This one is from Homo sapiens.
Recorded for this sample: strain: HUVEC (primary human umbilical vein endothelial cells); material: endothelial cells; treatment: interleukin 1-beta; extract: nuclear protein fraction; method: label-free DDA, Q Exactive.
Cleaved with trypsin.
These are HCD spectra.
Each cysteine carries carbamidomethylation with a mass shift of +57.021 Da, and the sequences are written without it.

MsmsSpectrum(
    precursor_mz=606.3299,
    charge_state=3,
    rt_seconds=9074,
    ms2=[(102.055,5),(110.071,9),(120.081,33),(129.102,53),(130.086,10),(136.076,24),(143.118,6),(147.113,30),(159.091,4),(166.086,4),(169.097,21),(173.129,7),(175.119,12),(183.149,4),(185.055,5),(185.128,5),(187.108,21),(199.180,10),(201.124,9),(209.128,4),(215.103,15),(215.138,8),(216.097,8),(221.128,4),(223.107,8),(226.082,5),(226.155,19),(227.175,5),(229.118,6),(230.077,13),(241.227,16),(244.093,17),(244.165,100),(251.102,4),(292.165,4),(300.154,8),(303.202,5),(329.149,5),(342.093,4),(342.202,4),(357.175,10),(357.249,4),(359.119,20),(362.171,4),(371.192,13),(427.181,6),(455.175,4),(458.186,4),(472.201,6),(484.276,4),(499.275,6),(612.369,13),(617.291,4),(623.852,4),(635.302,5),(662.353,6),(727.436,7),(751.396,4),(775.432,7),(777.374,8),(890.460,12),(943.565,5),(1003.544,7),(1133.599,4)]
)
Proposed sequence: unidentified
Observed mass: 1815.968 Da